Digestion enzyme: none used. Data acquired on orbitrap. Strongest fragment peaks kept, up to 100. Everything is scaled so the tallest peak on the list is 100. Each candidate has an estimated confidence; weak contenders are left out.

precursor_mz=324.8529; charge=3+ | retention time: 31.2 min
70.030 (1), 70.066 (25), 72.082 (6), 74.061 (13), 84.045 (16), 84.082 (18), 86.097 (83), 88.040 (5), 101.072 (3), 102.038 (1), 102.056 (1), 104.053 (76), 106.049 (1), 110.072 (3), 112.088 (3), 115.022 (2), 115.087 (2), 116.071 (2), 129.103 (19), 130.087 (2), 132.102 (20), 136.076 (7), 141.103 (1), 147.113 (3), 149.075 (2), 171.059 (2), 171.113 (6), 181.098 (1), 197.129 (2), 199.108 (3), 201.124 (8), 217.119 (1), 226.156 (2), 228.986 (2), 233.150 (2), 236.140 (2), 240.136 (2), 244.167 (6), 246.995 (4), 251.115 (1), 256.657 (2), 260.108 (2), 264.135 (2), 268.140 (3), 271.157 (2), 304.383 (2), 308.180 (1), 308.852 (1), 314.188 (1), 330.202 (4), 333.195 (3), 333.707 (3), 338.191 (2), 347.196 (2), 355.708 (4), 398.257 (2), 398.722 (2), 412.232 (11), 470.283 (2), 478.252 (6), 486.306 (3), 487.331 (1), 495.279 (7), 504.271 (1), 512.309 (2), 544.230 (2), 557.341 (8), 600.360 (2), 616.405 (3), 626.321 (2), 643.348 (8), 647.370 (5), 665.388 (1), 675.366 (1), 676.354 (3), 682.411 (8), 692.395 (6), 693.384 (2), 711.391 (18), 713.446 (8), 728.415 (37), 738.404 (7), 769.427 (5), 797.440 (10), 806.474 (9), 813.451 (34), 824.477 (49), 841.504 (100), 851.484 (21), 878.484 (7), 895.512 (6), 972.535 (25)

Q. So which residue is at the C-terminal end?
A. Residue: leucine or isoleucine (L/I).

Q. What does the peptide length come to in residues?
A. The peptide is 8 residues long.

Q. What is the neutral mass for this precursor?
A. 971.537 Da, calculated as (m/z − 1.00728) × 3.

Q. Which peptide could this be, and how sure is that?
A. MQRARPTL
Posterior probability: 0.99

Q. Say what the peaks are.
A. 841.50 (y7); 86.10 (L/I immonium); 104.05 (M immonium); 824.48 (y7-NH3); 70.07 (P immonium); 132.10 (y1); 84.05 (Q-NH3 immonium); 74.06 (T immonium); 643.35 (b5); 557.34 (y5); 713.45 (y6); 171.11 (internal PT-CO); 330.20 (y3); 101.07 (Q immonium); 199.11 (internal PT); 112.09 (R-NH3 immonium); 486.31 (y4); 626.32 (b5-NH3); 233.15 (y2); 512.31 (internal QRAR); 260.11 (b2); 181.10 (internal PT-H2O)